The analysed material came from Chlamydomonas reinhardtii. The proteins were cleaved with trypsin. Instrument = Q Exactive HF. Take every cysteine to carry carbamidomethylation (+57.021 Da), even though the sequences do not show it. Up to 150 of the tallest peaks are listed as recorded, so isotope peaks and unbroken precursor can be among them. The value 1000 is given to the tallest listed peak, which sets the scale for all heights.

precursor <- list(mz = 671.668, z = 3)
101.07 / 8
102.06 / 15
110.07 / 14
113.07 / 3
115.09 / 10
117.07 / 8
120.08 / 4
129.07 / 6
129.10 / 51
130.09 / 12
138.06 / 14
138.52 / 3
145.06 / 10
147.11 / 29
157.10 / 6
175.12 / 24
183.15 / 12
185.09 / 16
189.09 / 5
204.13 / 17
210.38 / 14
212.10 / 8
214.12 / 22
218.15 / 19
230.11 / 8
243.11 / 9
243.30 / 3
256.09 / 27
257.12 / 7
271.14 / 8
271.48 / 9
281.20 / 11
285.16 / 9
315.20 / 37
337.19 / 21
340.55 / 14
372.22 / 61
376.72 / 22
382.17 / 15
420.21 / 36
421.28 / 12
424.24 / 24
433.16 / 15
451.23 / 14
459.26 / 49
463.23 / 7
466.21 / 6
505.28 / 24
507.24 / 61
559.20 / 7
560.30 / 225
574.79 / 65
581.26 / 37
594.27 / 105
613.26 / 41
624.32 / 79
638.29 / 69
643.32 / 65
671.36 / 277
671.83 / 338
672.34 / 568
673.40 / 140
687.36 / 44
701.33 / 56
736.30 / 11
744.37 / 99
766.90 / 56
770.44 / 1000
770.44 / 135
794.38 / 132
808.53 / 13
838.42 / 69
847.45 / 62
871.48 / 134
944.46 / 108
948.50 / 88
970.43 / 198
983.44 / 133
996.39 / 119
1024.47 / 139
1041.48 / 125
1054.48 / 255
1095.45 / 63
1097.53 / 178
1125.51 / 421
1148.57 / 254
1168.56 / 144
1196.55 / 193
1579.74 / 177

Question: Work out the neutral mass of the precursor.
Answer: 2011.982 Da, the result of (m/z minus 1.00728) times 3.

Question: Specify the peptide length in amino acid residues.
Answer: 22 residues in total.

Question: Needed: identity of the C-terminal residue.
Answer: Lysine, i.e. K.

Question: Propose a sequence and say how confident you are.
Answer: {"GSEGGVTHSSAATTPLTSGPAK": 0.99}

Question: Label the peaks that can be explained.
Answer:
147.11	y1+
218.15	y2+
315.20	y3+
372.22	y4+
459.26	y5+
560.30	y6+
673.40	y7+
770.44	y8+
871.48	y9+
145.06	b2+
970.43	b11+
129.10	y1-H2O+
130.09	y1-NH3+
376.72	y8-H2O++
256.09	b3-H2O+
117.07	a2+
212.10	int. SAA-H2O
214.12	int. GGV
230.11	int. SAA
102.06	immonium E
110.07	immonium H

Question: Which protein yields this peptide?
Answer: Uncharacterized protein (CHLRE_02g083300v5, A0A2K3E0R2), residues 40 to 61.

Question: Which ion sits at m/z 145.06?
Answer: m/z 145.06 is b2+: the first 2 residues (GS), charge 1+.